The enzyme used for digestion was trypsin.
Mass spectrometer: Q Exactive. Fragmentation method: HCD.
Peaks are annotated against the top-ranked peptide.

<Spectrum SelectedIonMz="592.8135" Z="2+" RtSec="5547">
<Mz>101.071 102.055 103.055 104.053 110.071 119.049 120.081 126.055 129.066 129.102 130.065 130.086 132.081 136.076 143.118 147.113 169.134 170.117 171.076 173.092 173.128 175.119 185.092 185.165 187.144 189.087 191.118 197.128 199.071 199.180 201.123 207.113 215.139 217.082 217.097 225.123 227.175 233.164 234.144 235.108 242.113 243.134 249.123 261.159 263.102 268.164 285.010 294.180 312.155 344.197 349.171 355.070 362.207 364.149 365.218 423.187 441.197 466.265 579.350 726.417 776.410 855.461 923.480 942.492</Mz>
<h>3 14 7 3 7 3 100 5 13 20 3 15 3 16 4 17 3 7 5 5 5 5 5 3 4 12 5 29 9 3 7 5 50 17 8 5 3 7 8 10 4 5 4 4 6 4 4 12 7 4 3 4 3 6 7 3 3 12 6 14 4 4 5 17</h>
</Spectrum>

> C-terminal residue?
K, lysine.

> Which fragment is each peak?
y1+ +K = 147.113 | y2+ +F = 294.180 | y3+ +A = 365.218 | y4+ +T = 466.265 | y5+ +L = 579.350 | y6+ +F = 726.417 | y7+ +E = 855.461 | y8+ +S = 942.492 | b2+ +EI = 243.134 | y1-H2O+ = 129.102 | y1-NH3+ = 130.086 | b2-H2O+ = 225.123 | b3-H2O+ = 312.155 | b4-H2O+ = 441.197 | a1+ = 102.055 | a2+ = 215.139 | internal TA = 173.092 | internal IS-CO = 173.128 | internal SE-CO = 189.087 | internal SE-H2O = 199.071 | internal IS = 201.123 | internal SE = 217.082 | internal FL-CO = 233.164 | internal FL = 261.159 | internal FLT-H2O = 344.197 | internal FLT = 362.207 | internal SEF = 364.149 | imm F = 120.081

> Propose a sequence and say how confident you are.
EISEFLTAFK, 0.99

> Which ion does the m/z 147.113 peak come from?
The signal at m/z 147.113 is annotated y1+: the last residue (K), charge 1+.

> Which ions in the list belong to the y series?
y1, y2, y3, y4, y5, y6, y7 and y8.